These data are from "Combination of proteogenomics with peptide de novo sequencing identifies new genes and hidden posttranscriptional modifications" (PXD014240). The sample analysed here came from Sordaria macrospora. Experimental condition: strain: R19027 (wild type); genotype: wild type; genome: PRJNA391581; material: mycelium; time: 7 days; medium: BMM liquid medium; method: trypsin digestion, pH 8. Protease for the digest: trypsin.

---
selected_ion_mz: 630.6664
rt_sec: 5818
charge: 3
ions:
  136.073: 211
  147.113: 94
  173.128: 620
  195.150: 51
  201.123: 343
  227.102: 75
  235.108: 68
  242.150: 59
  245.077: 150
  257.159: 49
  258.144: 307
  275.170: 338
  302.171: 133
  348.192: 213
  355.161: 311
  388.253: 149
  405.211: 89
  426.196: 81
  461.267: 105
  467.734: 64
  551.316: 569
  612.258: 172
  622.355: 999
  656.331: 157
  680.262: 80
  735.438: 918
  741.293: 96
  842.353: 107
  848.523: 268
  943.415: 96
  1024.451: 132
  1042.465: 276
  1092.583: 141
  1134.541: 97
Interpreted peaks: 147.113 = y1 | 275.170 = y2 | 388.253 = y3 | 551.316 = y4 | 622.355 = y5 | 735.438 = y6 | 848.523 = y7 | 1092.583 = y9 | 201.123 = b2 | 302.171 = b3 | 656.331 = b6 | 1042.465 = b10 | 257.159 = y2-H2O | 258.144 = y2-NH3 | 1024.451 = b10-H2O | 173.128 = a2 | 227.102 = internal-PE | 235.108 = internal-AY | 242.150 = internal-IQ | 245.077 = internal-DE | 348.192 = internal-LAY | 355.161 = internal-PEQ | 405.211 = internal-YIQ | 426.196 = internal-PEQA | 612.258 = internal-PEQAAD | 136.073 = Imm-Y
Shortlist:
  TVTPEQAADELLAYIQK [99%]
Modifications: none
Chemical formula: C84H136N20O29
Error: -0.4 ppm
Explained intensity: 91%
Bond coverage: 11 of 16
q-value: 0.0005
Protein match: Exonuclease domain-containing protein (SMACR_04220, A0A8S8ZS79)
Protein's organism: Sordaria macrospora
Neutral mass: 1888.977 Da